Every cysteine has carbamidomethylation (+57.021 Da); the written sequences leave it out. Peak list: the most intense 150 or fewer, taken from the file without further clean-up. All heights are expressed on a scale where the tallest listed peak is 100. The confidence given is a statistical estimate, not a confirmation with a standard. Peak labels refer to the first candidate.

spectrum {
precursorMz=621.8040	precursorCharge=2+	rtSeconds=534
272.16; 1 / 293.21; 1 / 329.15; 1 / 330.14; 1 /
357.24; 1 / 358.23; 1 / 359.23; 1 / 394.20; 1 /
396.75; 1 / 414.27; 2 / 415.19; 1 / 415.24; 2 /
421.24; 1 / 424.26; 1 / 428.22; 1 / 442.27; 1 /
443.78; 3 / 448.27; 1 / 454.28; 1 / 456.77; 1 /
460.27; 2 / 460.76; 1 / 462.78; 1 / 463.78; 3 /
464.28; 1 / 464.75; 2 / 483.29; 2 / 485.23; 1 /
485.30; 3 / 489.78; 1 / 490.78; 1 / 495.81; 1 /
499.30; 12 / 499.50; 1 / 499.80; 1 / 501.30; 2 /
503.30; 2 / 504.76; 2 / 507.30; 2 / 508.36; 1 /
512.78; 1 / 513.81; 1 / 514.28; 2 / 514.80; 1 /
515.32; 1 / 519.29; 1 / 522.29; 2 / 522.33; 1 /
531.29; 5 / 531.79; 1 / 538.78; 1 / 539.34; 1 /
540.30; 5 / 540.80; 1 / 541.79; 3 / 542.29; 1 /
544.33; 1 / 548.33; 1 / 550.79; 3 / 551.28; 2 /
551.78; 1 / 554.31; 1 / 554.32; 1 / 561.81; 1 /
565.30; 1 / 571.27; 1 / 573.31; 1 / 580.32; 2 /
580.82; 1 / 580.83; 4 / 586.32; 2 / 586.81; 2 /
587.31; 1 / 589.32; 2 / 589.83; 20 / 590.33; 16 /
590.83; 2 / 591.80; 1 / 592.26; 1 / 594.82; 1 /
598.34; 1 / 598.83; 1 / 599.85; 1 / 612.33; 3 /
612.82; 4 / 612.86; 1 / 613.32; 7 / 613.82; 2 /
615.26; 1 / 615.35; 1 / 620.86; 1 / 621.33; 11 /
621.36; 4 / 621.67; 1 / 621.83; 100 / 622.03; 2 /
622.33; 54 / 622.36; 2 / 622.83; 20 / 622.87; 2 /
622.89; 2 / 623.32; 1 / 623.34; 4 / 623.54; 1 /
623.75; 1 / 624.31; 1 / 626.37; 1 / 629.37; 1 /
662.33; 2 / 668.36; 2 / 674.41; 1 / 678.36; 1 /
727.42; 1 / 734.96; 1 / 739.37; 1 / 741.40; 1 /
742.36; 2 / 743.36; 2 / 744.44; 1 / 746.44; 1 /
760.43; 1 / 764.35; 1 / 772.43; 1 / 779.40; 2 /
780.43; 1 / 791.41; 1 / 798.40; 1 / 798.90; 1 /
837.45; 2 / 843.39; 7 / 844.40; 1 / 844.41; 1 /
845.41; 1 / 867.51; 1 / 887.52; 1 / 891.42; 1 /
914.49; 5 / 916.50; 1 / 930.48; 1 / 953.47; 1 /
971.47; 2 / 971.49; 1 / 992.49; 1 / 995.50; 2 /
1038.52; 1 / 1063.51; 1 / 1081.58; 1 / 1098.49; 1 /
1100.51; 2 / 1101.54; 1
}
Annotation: {"272.16": "b3", "329.15": "y2", "428.22": "y3", "483.29": "b5-H2O", "485.30": "y4", "501.30": "b5", "550.79": "y9++", "586.32": "y10++", "612.33": "b6-NH3", "612.82": "precursor-H2O++", "629.37": "b6", "741.40": "b7-NH3", "742.36": "y6", "843.39": "y7", "844.40": "y7 iso1", "914.49": "b9", "971.47": "y8", "1100.51": "y9", "1101.54": "y9 iso1"}
Candidate peptides:
#1 AAEKTKEGVM(ox)Y 99%
Mods: oxidation on M10
Molecular formula: C53H87N13O19S
Monoisotopic mass: 1241.5962 Da
Mass error: -2.2 ppm
Intensity explained: 9%
Backbone bonds with an ion: 9 of 10
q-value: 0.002
Protein: Gamma-synuclein (SNCG, O76070)
Protein positions: 29-39
Observed mass: 1241.593 Da
Peptide ends: one end was not made by the enzyme

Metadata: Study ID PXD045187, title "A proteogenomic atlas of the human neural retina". The specimen is from Homo sapiens. Conditions of this sample: material: neural retina; clinical group: healthy (no visual impairment). The digesting enzyme was chymotrypsin. MS used: timsTOF Pro 2. Fragment tolerance: 0.5 m/z.